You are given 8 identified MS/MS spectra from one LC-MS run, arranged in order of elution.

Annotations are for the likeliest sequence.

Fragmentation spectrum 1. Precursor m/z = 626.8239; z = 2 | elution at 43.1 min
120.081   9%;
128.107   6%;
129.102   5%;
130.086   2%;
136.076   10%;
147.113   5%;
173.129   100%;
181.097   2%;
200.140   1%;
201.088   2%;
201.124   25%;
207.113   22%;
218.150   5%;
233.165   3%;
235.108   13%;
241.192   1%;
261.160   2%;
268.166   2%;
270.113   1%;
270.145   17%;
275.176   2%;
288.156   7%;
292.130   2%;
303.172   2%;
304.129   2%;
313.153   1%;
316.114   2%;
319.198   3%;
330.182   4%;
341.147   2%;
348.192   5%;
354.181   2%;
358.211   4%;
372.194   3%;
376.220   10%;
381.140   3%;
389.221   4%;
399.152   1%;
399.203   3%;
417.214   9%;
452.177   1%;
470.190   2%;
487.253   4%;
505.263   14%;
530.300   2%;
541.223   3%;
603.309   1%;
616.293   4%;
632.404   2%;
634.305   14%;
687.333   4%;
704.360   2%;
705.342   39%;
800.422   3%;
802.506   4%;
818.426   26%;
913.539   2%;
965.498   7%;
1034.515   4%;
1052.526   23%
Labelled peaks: 147.113 is y1+ +K, 218.150 is y2+ +A, 319.198 is y3+ +T, 376.220 is y4+ +G, 505.263 is y5+ +E, 634.305 is y6+ +E, 705.342 is y7+ +A, 818.426 is y8+ +L, 965.498 is y9+ +F, 1052.526 is y10+ +S, 201.124 is b2+ +SI, 288.156 is b3+ +S, 129.102 is y1-H2O+, 130.086 is y1-NH3+, 200.140 is y2-H2O+, 358.211 is y4-H2O+, 487.253 is y5-H2O+, 616.293 is y6-H2O+, 687.333 is y7-H2O+, 800.422 is y8-H2O+, 1034.515 is y10-H2O+, 270.145 is b3-H2O+, 417.214 is b4-H2O+, 530.300 is b5-H2O+, 173.129 is a2+, 201.088 is int. AE, 207.113 is int. SF-CO, 233.165 is int. FL-CO, 235.108 is int. SF, 261.160 is int. FL, 316.114 is int. EEG, 330.182 is int. ISF-H2O, 348.192 is int. ISF, 120.081 is immonium F
Peptide candidates:
1. SISFLAEEGTAK (confidence 99%)
PTMs: none
Monoisotopic mass: 1251.6347 Da

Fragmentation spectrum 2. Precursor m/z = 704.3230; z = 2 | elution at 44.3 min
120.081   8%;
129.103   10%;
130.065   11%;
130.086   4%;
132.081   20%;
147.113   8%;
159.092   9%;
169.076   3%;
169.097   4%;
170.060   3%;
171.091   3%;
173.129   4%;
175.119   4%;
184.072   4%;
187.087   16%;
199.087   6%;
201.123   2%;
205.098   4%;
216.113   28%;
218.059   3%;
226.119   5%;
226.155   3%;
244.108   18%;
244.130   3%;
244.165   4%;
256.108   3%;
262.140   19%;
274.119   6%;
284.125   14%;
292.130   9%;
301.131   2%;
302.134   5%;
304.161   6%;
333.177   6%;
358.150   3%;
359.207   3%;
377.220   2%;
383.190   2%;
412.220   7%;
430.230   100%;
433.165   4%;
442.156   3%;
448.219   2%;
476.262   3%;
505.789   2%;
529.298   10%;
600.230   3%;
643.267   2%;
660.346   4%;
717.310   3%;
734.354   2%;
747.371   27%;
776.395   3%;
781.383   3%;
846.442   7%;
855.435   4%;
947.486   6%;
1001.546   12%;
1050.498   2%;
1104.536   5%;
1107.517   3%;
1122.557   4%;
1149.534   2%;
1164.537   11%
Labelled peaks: 147.113 is y1+ +K, 262.140 is y2+ +D, 333.177 is y3+ +A, 430.230 is y4+ +P, 529.298 is y5+ +V, 660.346 is y6+ +M, 747.371 is y7+ +S, 846.442 is y8+ +V, 947.486 is y9+ +T, 1107.517 is y10+ +C[Carbamidomethyl], 1164.537 is y11+ +G, 244.108 is b2+ +WG, 301.131 is b3+ +G, 129.103 is y1-H2O+, 130.086 is y1-NH3+, 244.130 is y2-H2O+, 412.220 is y4-H2O+, 643.267 is b6-H2O+, 216.113 is a2+, 169.097 is int. PA, 173.129 is int. TV-CO, 201.123 is int. TV, 218.059 is int. GC[Carbamidomethyl], 284.125 is int. PAD, 383.190 is int. VPAD, 159.092 is immonium W
Peptide candidates:
1. WGGC[Carbamidomethyl]TVSMVPADK (confidence 99%)
PTMs: carbamidomethylation on C4
Monoisotopic mass: 1406.6323 Da

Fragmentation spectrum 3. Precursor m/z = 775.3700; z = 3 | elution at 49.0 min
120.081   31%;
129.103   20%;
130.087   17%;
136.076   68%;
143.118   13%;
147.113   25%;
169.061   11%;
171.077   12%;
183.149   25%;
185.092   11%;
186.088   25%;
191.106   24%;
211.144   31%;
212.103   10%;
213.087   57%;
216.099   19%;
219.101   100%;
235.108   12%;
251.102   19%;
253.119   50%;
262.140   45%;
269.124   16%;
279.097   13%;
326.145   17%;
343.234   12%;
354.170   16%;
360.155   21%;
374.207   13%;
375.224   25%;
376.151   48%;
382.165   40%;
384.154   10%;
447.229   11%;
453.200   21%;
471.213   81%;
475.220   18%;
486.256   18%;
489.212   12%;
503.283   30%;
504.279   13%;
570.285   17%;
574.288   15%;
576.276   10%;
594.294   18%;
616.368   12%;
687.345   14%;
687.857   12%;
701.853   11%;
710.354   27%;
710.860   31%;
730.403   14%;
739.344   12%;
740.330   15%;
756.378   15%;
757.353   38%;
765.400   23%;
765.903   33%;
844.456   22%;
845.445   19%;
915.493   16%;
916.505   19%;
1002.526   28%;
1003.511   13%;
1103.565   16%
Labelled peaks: 147.113 is y1+ +K, 262.140 is y2+ +D, 375.224 is y3+ +I, 503.283 is y4+ +Q, 616.368 is y5+ +I, 730.403 is y6+ +N, 844.456 is y7+ +N, 915.493 is y8+ +A, 1002.526 is y9+ +S, 1103.565 is y10+ +T, 186.088 is b2+ +AN, 129.103 is y1-H2O+, 130.087 is y1-NH3+, 486.256 is y4-NH3+, 169.061 is b2-NH3+, 269.124 is b3-H2O+, 384.154 is b4-H2O+, 594.294 is b6-H2O+, 757.353 is b7-H2O+, 360.155 is int. PDF, 374.207 is int. PLY, 376.151 is int. YPD, 120.081 is immonium F, 136.076 is immonium Y
Peptide candidates:
1. ANTN[Deamidated]PLYPDFSTSANNIQIDK (confidence 95%)
PTMs: deamidation on N4
Monoisotopic mass: 2323.0968 Da

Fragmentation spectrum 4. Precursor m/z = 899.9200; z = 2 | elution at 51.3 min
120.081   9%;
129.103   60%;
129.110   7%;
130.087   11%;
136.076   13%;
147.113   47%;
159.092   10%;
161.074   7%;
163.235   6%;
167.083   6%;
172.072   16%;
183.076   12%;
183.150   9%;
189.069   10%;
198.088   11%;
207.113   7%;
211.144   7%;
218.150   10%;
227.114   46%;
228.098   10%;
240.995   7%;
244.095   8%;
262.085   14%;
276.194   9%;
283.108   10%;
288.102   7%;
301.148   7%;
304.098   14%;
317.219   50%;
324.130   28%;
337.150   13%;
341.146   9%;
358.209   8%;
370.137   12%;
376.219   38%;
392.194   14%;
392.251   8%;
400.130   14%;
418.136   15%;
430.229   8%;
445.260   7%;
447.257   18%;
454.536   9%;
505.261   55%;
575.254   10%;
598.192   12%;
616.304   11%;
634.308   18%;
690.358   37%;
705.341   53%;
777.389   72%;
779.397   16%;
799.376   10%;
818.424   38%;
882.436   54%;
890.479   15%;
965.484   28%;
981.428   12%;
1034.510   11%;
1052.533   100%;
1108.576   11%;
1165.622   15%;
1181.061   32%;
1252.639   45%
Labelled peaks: 147.113 is y1+ +K, 218.150 is y2+ +A, 376.219 is y4+ +GT, 505.261 is y5+ +E, 634.308 is y6+ +E, 705.341 is y7+ +A, 818.424 is y8+ +L, 1052.533 is y10+ +SF, 1252.639 is y12+ +SI, 172.072 is b3+ +GGG, 418.136 is b5+ +MD, 129.103 is y1-H2O+, 130.087 is y1-NH3+, 358.209 is y4-H2O+, 1034.510 is y10-H2O+, 400.130 is b5-H2O+, 161.074 is int. GM-CO, 189.069 is int. GM, 304.098 is int. GMD, 120.081 is immonium F
Peptide candidates:
1. GGGMDQSISFLAEEGTAK at M+1 (confidence 90%)
PTMs: none
Monoisotopic mass: 1796.8251 Da

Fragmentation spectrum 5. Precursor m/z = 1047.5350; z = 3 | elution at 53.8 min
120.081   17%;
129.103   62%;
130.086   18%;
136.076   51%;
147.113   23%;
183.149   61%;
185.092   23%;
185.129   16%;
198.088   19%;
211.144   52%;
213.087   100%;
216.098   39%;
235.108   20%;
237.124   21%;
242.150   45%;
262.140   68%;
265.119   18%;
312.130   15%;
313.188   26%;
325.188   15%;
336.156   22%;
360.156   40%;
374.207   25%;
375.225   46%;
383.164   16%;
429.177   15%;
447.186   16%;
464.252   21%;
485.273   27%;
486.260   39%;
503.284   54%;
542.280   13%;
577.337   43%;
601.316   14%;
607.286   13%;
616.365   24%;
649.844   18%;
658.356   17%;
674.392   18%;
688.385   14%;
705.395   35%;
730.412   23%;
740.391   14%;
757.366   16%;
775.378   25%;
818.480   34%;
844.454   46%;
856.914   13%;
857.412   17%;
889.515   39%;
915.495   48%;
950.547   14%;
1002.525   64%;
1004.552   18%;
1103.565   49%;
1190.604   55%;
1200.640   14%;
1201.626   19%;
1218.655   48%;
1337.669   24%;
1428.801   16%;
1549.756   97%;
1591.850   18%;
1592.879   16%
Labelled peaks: 147.113 is y1+ +K, 262.140 is y2+ +D, 375.225 is y3+ +I, 503.284 is y4+ +Q, 616.365 is y5+ +I, 730.412 is y6+ +N, 844.454 is y7+ +N, 915.495 is y8+ +A, 1002.525 is y9+ +S, 1103.565 is y10+ +T, 1190.604 is y11+ +S, 1337.669 is y12+ +F, 1549.756 is y14+ +PD, 775.378 is y14++, 856.914 is y15++ +Y, 464.252 is b4+, 577.337 is b5+ +L, 705.395 is b6+ +Q, 818.480 is b7+ +L, 889.515 is b8+ +A, 1218.655 is b11+ +NTN, 658.356 is b12++ +P, 1428.801 is b13+ +L, 1591.850 is b14+ +Y, 129.103 is y1-H2O+, 130.086 is y1-NH3+, 485.273 is y4-H2O+, 486.260 is y4-NH3+, 1200.640 is b11-H2O+, 1201.626 is b11-NH3+, 601.316 is b11-NH3++, 649.844 is b12-NH3++, 183.149 is int. PL-CO, 185.092 is int. PD-CO, 185.129 is int. AL, 198.088 is int. NT-H2O, 211.144 is int. PL, 213.087 is int. PD, 216.098 is int. NT, 235.108 is int. YA, 237.124 is int. TY-CO, 242.150 is int. LQ, 265.119 is int. TY, 313.188 is int. ALQ, 325.188 is int. NPL, 336.156 is int. TYA, 360.156 is int. PDF, 374.207 is int. PLY, 447.186 is int. PDFS, 120.081 is immonium F, 136.076 is immonium Y, 857.412 is y15++ isotope
Peptide candidates:
1. KTYALQLANTNPLYPDFSTSANNIQIDK (confidence 99%)
PTMs: none
Monoisotopic mass: 3139.5826 Da

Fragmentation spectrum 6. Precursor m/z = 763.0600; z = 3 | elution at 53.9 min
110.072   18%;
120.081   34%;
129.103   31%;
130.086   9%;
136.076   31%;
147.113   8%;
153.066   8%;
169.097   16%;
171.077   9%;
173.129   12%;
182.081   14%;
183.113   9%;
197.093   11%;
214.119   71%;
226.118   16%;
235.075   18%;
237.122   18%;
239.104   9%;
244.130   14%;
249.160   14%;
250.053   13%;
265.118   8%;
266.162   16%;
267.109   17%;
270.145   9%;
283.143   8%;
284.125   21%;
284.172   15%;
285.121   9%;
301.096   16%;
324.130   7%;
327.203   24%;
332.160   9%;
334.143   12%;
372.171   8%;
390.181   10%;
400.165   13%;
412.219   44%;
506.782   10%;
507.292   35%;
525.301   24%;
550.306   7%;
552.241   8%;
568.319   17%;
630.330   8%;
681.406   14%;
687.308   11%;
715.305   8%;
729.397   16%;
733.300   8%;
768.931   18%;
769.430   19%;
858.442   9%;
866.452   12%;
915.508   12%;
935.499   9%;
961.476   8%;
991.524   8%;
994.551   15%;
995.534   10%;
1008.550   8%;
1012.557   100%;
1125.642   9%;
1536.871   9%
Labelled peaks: 147.113 is y1+ +K, 284.172 is y2+ +H, 568.319 is y5+ +ANV, 681.406 is y6+ +L, 915.508 is y8+ +SF, 1012.557 is y9+ +P, 506.782 is y9++, 1125.642 is y10+ +L, 768.931 is y14++, 935.499 is y17++ +SM[Oxidation]V, 129.103 is y1-H2O+, 130.086 is y1-NH3+, 266.162 is y2-H2O+, 994.551 is y9-H2O+, 995.534 is y9-NH3+, 301.096 is b3-H2O+, 400.165 is b4-H2O+, 733.300 is b7-H2O+, 284.125 is int. PAD, 332.160 is int. PSF, 334.143 is int. VSM[Oxidation], 412.219 is int. PADK, 525.301 is int. PADKL, 630.330 is int. PSFLAN, 110.072 is immonium H, 120.081 is immonium F, 769.430 is y14++ isotope
Peptide candidates:
1. GC[Carbamidomethyl]TVSM[Oxidation]VPADKLPSFLANVHK (confidence 90%)
PTMs: carbamidomethylation on C2 and oxidation on M6
Monoisotopic mass: 2286.1501 Da

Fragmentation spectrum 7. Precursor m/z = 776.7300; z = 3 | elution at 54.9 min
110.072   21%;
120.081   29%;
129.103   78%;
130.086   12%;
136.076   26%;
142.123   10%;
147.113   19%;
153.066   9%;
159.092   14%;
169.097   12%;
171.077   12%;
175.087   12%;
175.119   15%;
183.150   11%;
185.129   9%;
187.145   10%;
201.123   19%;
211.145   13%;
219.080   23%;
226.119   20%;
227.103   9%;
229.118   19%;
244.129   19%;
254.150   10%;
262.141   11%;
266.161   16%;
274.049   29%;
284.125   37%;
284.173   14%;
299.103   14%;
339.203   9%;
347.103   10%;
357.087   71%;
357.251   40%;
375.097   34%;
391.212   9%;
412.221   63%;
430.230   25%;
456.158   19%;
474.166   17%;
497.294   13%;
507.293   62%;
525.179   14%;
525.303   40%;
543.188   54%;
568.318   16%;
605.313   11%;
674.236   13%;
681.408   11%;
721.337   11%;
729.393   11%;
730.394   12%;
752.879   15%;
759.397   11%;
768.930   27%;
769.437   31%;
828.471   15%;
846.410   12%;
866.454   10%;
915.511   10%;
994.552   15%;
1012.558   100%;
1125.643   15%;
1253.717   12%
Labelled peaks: 147.113 is y1+ +K, 284.173 is y2+ +H, 568.318 is y5+ +ANV, 681.408 is y6+ +L, 828.471 is y7+ +F, 915.511 is y8+ +S, 1012.558 is y9+ +P, 1125.643 is y10+ +L, 1253.717 is y11+ +K, 768.930 is y14++ +PAD, 129.103 is y1-H2O+, 130.086 is y1-NH3+, 266.161 is y2-H2O+, 994.552 is y9-H2O+, 284.125 is int. PAD, 412.221 is int. PADK, 525.303 is int. PADKL, 110.072 is immonium H, 120.081 is immonium F, 769.437 is y14++ isotope
Peptide candidates:
1. GGC[Carbamidomethyl]TVSMVPADKLPSFLANVHK (confidence 90%)
PTMs: carbamidomethylation on C3
Monoisotopic mass: 2327.1766 Da

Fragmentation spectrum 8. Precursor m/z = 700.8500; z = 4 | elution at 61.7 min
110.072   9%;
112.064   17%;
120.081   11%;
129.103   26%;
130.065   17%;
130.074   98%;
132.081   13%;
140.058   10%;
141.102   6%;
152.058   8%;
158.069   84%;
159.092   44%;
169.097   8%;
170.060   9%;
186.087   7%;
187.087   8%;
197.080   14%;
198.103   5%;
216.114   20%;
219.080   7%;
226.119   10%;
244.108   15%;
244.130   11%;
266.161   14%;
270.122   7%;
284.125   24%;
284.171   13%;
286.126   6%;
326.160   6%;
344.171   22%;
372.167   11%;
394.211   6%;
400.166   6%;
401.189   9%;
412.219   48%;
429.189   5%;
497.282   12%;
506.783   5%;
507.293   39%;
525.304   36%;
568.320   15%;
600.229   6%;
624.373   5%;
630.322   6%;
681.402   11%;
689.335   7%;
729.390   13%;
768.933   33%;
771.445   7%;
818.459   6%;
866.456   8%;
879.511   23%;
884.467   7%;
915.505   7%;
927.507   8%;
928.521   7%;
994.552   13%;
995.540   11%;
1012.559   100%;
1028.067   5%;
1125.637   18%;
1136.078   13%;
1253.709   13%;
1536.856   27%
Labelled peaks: 284.171 is y2+ +HK, 497.282 is y4+ +NV, 568.320 is y5+ +A, 681.402 is y6+ +L, 915.505 is y8+ +SF, 1012.559 is y9+ +P, 506.783 is y9++, 1125.637 is y10+ +L, 1536.856 is y14+, 768.933 is y14++, 818.459 is y15++ +V, 927.507 is y17++ +SM, 1136.078 is y21++, 129.103 is y1-H2O+, 266.161 is y2-H2O+, 994.552 is y9-H2O+, 995.540 is y9-NH3+, 186.087 is int. GAG, 284.125 is int. PAD, 372.167 is int. GAGW, 412.219 is int. PADK, 525.304 is int. PADKL, 630.322 is int. PSFLAN, 110.072 is immonium H, 120.081 is immonium F, 159.092 is immonium W
Peptide candidates:
1. TGAGWGGC[Carbamidomethyl]TVSMVPADKLPSFLANVHK (confidence 90%)
PTMs: carbamidomethylation on C8
Monoisotopic mass: 2799.3836 Da

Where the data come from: Species sampled: Homo sapiens. For these spectra the fragmentation method was HCD.